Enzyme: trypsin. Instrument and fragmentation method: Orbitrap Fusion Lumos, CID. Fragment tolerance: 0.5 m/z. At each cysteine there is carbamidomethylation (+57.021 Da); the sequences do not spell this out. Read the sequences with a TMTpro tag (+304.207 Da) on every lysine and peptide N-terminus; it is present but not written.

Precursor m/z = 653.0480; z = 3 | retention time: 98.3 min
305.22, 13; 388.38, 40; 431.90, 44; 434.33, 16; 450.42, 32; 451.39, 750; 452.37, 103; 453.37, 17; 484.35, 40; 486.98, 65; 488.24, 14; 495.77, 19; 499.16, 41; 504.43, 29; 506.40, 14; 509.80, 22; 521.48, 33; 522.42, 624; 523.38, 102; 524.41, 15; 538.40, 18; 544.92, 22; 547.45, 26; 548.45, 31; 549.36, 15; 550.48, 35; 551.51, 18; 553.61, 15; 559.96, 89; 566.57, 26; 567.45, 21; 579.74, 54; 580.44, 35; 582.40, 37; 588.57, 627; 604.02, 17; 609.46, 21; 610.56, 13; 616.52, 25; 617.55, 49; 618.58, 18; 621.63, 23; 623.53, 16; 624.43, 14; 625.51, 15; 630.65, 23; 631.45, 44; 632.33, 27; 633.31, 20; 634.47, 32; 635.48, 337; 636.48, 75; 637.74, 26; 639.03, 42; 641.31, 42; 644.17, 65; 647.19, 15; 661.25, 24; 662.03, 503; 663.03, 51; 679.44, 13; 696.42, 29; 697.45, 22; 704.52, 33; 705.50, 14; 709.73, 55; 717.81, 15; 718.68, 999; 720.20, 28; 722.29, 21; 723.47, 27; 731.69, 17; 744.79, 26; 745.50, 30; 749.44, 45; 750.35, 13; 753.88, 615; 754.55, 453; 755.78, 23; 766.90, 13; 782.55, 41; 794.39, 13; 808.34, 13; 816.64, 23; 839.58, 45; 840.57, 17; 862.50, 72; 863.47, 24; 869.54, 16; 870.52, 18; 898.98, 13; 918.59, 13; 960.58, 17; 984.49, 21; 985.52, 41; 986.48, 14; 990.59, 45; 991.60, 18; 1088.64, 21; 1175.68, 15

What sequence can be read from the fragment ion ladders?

For precursor m/z 653.0480 and charge 3+: neutral mass 1956.122 Da.

Reading the y ions from the C-terminus, with water plus a proton (19.018) as the start:
y1 451.39: +432.37 = K(+304.21)
y2 522.42: +71.03 = A
y3 635.48: +113.06 = L/I
y4 782.55: +147.07 = F
y5 839.58: +57.03 = G
From the last y ion to the whole peptide (MH+): 1117.55 = unidentified residues

With a proton (1.007) as the starting point, the b ladder from the N-terminus reads:
b2 547.45: +546.44 = a gap that could be E + L/I, or N + Q, after taking off the terminal +304.21
b3 634.47: +87.02 = S
b4 749.44: +114.97 = D
b5 862.50: +113.06 = L/I
b6 990.59: +128.09 = Q

Given the precursor mass, the b ion at 990.59 and the y ion at 839.58 break bonds that are 127.97 apart: Q

Partial sequence: [546.44]SDLQQGFLAK. L = Leu or Ile.

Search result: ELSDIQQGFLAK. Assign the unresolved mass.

546.44 = [TMTpro]-EL (calculated 546.334)
Total: 1956.118 Da calculated, 1956.122 Da from the precursor.

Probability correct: 99%
Matched peaks:
451.39  y1
452.37  y1 13C
484.35  y6++
504.43  y2-H2O
522.42  y2
523.38  y2 13C
547.45  b2
548.45  y7++
559.96  b7++
588.57  b8++
634.47  b3
635.48  y3
636.48  y3 13C
662.03  b9++
718.68  b10++
749.44  b4
750.35  b4 13C
753.88  b11++
782.55  y4
839.58  y5
840.57  y5 13C
862.50  b5
863.47  b5 13C
990.59  b6
991.60  b6 13C